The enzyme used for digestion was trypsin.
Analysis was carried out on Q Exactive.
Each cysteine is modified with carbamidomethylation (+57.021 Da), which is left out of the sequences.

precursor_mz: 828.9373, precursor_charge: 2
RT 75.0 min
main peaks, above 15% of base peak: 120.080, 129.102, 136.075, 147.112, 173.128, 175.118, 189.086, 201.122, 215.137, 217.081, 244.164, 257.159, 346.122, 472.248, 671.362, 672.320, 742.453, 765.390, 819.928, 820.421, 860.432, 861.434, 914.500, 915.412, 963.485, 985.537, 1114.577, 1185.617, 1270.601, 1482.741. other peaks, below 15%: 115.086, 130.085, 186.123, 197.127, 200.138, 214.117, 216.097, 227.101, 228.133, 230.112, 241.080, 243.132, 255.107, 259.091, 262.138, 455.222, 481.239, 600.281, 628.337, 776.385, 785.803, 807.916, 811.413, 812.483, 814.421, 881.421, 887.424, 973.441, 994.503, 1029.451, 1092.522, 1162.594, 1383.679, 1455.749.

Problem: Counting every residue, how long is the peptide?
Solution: 16 amino acid residues.

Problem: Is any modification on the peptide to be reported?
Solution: No, none to report.

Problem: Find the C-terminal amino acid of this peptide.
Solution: Arginine [R].

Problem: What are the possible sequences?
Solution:
1. SLDRAEAGDNLGALVR: confident, 99%

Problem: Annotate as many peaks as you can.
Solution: [(671.362, "y13++"), (175.118, "y1"), (742.453, "y7"), (915.412, "b9"), (173.128, "a2"), (985.537, "y10"), (201.122, "b2"), (1185.617, "y12"), (820.421, "precursor-NH3++"), (472.248, "b4"), (914.500, "y9"), (819.928, "precursor-H2O++"), (1482.741, "b15"), (257.159, "y2-NH3"), (1114.577, "y11"), (1270.601, "b13"), (600.281, "b12++"), (200.138, "int NL-CO"), (1383.679, "b14"), (1029.451, "b10"), (455.222, "b4-NH3"), (228.133, "int NL")]

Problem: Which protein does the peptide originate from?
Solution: Elongation factor Tu (TUFM, A0A671VS84), residues 307 to 322.

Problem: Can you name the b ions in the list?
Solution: b2, b4, b9, b10, b12, b13, b14 and b15.

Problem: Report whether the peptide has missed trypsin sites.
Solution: Count: 1. Location: after R4.

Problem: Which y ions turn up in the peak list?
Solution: y1, y7, y9, y10, y11, y12 and y13.